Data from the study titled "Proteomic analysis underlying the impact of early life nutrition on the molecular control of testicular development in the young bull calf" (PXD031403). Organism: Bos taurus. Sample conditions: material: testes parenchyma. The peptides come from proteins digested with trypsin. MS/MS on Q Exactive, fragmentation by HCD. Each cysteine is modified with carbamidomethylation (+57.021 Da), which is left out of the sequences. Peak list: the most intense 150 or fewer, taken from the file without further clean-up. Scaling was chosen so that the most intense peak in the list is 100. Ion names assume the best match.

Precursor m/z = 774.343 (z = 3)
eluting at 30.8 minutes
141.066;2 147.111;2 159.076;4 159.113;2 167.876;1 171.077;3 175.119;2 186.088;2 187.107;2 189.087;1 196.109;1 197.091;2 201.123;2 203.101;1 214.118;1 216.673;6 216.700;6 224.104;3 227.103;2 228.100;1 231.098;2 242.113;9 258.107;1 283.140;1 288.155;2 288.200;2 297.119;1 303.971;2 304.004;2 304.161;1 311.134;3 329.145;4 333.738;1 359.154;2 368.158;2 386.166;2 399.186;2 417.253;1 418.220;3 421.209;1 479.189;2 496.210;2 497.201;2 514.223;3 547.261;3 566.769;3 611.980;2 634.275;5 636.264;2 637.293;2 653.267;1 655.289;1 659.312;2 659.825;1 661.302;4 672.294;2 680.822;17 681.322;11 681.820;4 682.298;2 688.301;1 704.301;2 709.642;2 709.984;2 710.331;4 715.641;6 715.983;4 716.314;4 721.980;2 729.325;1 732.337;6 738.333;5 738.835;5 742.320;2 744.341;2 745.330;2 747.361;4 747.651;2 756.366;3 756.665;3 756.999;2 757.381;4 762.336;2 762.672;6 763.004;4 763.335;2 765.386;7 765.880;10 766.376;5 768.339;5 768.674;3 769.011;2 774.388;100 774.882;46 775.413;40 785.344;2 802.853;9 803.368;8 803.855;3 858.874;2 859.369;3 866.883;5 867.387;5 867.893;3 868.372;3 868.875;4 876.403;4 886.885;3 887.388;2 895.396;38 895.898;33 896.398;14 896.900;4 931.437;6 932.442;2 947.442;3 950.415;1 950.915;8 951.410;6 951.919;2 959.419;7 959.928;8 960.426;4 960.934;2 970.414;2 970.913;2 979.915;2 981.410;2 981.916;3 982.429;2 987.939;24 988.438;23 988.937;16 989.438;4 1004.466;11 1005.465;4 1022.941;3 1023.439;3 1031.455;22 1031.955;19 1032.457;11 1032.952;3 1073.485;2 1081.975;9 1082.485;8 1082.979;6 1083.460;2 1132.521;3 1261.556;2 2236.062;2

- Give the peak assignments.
  141.066 b2-H2O | 159.076 b2 | 171.077 int TS-H2O | 175.119 y1 | 186.088 int GQ | 189.087 int TS | 203.101 int TT | 242.113 b3-H2O | 258.107 int QE | 329.145 b4-H2O | 386.166 b5-H2O | 418.220 y3 | 514.223 b6-H2O | 547.261 y4 | 661.302 y5 | 680.822 y12^2 | 681.322 y12^2 13C | 681.820 y12^2 13C2 | 729.325 y13-H2O^2 | 732.337 y6 | 738.333 y13^2 | 738.835 y13^2 13C | 768.339 prec-H2O^3 | 768.674 prec-H2O^3 13C | 769.011 prec-H2O^3 13C2 | 802.853 y14^2 | 803.368 y7 | 866.883 y15^2 | 867.387 y15^2 13C | 867.893 y15^2 13C2 | 886.885 y16-NH3^2 | 887.388 y16-NH3^2 13C | 895.396 y16^2 | 895.898 y16^2 13C | 896.398 y16^2 13C2 | 896.900 y16^2 13C3 | 931.437 y8 | 932.442 y8 13C | 950.415 y17-H2O^2 | 950.915 y17-NH3^2 | 951.410 y17-NH3^2 13C | 951.919 y17-NH3^2 13C2 | 959.419 y17^2 | 959.928 y17^2 13C | 960.426 y17^2 13C2 | 960.934 y17^2 13C3 | 987.939 y18^2 | 988.438 y18^2 13C | 988.937 y18^2 13C2 | 989.438 y18^2 13C3 | 1022.941 y19-NH3^2 | 1023.439 y19-NH3^2 13C | 1031.455 y19^2 | 1031.955 y19^2 13C | 1032.457 y19^2 13C2 | 1032.952 y19^2 13C3 | 1081.975 y20^2 | 1082.485 y20^2 13C | 1082.979 y20^2 13C2

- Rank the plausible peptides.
  GTTSGQGQEDSRADQAANEWGR
Confidence: 99%
Likely co-fragmented peptide: SVTEQGAELSNEER, charge 2, m/z 774.86; its peaks: 187.107 b2 | 288.155 b3 | 304.161 y2 | 634.275 y5 | 747.361 y6 | 876.403 y7 | 947.442 y8 | 1004.466 y9 | 1132.521 y10 | 1261.556 y11